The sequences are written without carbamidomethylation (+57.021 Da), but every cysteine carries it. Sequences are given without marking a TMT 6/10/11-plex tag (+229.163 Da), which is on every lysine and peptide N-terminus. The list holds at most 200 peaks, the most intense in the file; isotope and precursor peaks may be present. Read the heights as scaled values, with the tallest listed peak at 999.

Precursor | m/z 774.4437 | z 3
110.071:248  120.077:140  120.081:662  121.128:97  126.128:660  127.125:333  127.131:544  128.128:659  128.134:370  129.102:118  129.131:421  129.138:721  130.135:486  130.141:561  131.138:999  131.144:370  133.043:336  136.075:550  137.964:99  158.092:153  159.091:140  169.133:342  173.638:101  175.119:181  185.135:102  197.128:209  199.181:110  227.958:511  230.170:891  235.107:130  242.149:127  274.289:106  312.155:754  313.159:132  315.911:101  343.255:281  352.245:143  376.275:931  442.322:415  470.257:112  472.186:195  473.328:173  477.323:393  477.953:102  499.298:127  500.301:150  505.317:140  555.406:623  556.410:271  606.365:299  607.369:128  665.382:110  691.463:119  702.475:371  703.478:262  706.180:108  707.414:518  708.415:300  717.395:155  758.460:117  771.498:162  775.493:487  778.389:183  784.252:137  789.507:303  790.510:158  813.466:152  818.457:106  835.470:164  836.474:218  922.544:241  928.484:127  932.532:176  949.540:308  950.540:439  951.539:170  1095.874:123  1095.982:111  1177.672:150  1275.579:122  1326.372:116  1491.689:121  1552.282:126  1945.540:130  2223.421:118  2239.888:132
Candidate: IVIFSCPVDIIQTETK
Assignment confidence: 99%
Modified residues: only the fixed ones
Elemental formula: C100[13C]8H179N21[15N]2O30S
Monoisotopic mass: 2320.3118 Da
Mass error: -1.1 ppm
Intensity explained: 63%
Cleavages seen: 11 of 15
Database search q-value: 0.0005
Source protein: T-complex protein 1 subunit theta (CCT8, Q7K3J0)
Protein positions: 239-254
Species: Drosophila melanogaster
Peaks accounted for:
y1 376.28
y2 477.32
y3 606.37
y4 707.41
y5 835.47
b1 343.26
b2 442.32
b3 555.41
b4 702.48
b5 789.51
b6 949.54
b5-H2O 771.50
internal-PVD 312.16
internal-CPVD 472.19
Imm-F 120.08
Imm-C(cam) 133.04
tag ion 230.17
tag reporter 126.13
tag reporter 127.13
tag reporter 127.13
tag reporter 128.13
tag reporter 128.13
tag reporter 129.13
tag reporter 129.14
tag reporter 130.14
tag reporter 130.14
tag reporter 131.14
tag reporter 131.14
internal-PVD isotope 313.16
b3 isotope 556.41
y3 isotope 607.37
b4 isotope 703.48
y4 isotope 708.42
b5 isotope 790.51

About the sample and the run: Species: Drosophila melanogaster. Sample conditions: material: embryos; time: 18-24 h after egg laying; extract: anti-HA immunoprecipitation; mixed conditions: BRWD3-HA IP and Oregon-R control IP, 3 replicates each. Proteins were digested with trypsin. Precursors were fragmented using HCD; instrument: Orbitrap Fusion.